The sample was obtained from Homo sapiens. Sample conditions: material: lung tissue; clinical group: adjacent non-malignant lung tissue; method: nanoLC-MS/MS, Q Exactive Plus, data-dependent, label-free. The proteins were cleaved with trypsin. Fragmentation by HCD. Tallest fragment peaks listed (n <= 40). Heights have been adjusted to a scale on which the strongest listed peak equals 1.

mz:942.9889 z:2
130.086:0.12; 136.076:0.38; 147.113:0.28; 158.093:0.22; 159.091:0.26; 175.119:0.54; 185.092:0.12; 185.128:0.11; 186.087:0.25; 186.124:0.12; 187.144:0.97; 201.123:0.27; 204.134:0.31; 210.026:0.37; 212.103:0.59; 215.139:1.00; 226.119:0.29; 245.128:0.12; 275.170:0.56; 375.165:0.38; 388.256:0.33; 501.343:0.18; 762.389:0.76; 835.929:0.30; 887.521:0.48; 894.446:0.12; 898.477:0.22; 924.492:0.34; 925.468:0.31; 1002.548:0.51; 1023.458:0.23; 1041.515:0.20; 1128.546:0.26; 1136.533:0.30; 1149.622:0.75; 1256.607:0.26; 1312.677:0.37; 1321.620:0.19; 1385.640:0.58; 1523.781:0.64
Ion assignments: 147.113 is y1 | 204.134 is y2 | 275.170 is y3 | 388.256 is y4 | 501.343 is y5 | 887.521 is y9 | 1002.548 is y10 | 1149.622 is y11 | 1312.677 is y12 | 1523.781 is y14 | 762.389 is y14(2+) | 835.929 is y15(2+) | 215.139 is b2 | 130.086 is y1-NH3 | 186.124 is y2-H2O | 187.144 is a2 | 185.128 is IA internal | 212.103 is PN internal | 245.128 is FP internal | 375.165 is PNY internal | 136.076 is immonium Y
Rank 1: TLFPNYFN(+0.98)GSEIIIAGK
Probability correct: 99%
Alternative assignments: n/a
Modified residues: deamidation on N8
Formula: C89H133N19O26
Calculated monoisotopic mass: 1883.9669 Da
Precursor error: -1.9 ppm
Bonds covered: 11 of 16
Taxon: Homo sapiens
Measured neutral mass: 1883.963 Da
Stretches of unproven order: T1-L2, P4-N5, G9-I12